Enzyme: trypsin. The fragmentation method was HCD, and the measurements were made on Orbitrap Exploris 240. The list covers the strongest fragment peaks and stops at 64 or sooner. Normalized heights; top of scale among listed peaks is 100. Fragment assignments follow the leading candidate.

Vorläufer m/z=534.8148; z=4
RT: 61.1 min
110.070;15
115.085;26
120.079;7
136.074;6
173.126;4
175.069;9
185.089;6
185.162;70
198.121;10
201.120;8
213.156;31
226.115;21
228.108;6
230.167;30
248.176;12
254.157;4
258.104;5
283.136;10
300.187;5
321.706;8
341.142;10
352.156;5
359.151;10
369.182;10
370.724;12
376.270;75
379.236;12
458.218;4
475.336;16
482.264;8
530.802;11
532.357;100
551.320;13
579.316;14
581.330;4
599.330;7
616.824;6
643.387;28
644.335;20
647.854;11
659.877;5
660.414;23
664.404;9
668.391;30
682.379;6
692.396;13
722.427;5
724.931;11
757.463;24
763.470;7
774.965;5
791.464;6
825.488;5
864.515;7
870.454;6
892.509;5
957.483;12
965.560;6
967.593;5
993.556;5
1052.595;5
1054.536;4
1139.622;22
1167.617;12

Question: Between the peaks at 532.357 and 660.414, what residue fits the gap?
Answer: The match is glutamine (Q): gap 128.057, residue mass 128.059.

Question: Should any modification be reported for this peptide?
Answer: Yep: a TMT 6/10/11-plex tag on K18.

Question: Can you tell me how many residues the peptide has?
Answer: 18 residues long.

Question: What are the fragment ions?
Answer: y1 at 376.270, y2 at 475.336, y3 at 532.357, y4 at 660.414, y5 at 757.463, y5++ at 379.236, y7 at 967.593, y10++ at 668.391, y11++ at 724.931, b2 at 213.156, b3 at 300.187, y4-NH3 at 643.387, y5-NH3++ at 370.724, y10-NH3++ at 659.877, a2 at 185.162, internal LS-CO at 173.126, internal SS at 175.069, internal PQ-CO at 198.121, internal LS at 201.120, internal PQ at 226.115, internal PR at 254.157, internal PQG at 283.136, internal PRD at 369.182, internal LPRD at 482.264, internal PRDPL at 579.316, cleaved tag at 230.167

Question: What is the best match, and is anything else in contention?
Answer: VLSSTTVLPRDPLPQGVK[TMT6plex]
Estimated confidence: almost certain

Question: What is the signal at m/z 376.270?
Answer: m/z: 376.270 | Ion: y1 | Description: the last residue (K), charge 1+

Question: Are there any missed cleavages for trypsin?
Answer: Cleavage was missed after R10, for a total of 1.

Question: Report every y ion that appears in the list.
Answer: y1, y2, y3, y4, y5, y7, y10 and y11.